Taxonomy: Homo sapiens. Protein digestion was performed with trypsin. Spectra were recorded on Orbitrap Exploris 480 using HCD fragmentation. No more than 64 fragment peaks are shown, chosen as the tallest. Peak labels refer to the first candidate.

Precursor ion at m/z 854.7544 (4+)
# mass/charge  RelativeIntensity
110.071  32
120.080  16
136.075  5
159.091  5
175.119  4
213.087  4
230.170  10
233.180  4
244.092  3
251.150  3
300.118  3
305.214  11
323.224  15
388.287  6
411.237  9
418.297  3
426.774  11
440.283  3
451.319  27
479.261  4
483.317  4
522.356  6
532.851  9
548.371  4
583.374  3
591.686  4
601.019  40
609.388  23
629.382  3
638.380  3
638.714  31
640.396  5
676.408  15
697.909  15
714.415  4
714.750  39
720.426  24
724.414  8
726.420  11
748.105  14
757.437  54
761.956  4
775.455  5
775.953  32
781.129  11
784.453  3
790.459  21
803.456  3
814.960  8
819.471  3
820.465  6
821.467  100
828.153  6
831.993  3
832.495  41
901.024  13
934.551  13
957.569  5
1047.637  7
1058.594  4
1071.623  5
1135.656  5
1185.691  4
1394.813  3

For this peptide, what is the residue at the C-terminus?
Lysine, symbol K.

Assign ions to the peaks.
451.319 -> y1 +K(+304.21) | 522.356 -> y2 +A | 609.388 -> y3 +S | 724.414 -> y4 +D | 821.467 -> y5 +P | 411.237 -> y5++ | 934.551 -> y6 +I | 1047.637 -> y7 +L | 426.774 -> b2++ +(+304.21)-K(+304.21)D | 483.317 -> b3++ +I | 532.851 -> b4++ +V | 583.374 -> b5++ +T | 640.396 -> b6++ +N | 1394.813 -> b7 +N(+0.98) | 697.909 -> b7++ | 726.420 -> b8++ +G | 775.953 -> b9++ +V | 832.495 -> b10++ +I | 901.024 -> b11++ +H | 601.019 -> b11+++ | 957.569 -> b12++ +L | 638.714 -> b12+++ | 676.408 -> b13+++ +I | 1071.623 -> b14++ +D | 714.750 -> b14+++ | 1135.656 -> b15++ +Q | 757.437 -> b15+++ | 790.459 -> b16+++ +V | 828.153 -> b17+++ +L | 803.456 -> y5-H2O | 213.087 -> internal-PD | 244.092 -> internal-DQ | 251.150 -> internal-IH | 300.118 -> internal-PDS | 479.261 -> internal-HLID | 110.071 -> imm H | 305.214 -> intact tag

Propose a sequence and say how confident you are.
(+304.21)-K(+304.21)DIVTNN(+0.98)GVIHLIDQVLIPDSAK(+304.21)
Est. probability: 98%

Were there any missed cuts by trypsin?
1 missed: after K1.

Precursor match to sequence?
With a calculated m/z of 854.7550, the error comes to -0.7 ppm.

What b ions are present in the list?
b2, b3, b4, b5, b6, b7, b8, b9, b10, b11, b12, b13, b14, b15, b16 and b17.

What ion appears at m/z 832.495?
That peak, m/z 832.495, is b10++: the first 10 residues (KDIVTNNGVI), charge 2+.